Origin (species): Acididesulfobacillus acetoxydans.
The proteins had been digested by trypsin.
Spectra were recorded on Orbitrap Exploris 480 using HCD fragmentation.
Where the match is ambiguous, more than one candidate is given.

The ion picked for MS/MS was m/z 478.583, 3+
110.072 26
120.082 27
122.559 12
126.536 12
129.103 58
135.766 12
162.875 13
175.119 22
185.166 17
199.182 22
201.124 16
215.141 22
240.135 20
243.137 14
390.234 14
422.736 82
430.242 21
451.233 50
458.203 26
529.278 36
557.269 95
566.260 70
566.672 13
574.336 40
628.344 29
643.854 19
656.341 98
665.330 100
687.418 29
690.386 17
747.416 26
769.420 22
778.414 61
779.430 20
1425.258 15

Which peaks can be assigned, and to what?
y1 +R (175.119), y3 +FE (451.233), y4 +D (566.260), y5 +V (665.330), y6 +L (778.414), b4 (458.203), b5 +V (557.269), b6 +V (656.341), b7 +L (769.420), y7-H2O(2+) (430.242), a5 (529.278), a6 (628.344), imm. F (120.082)

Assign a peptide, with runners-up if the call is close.
REDGVVLVDFER, 90%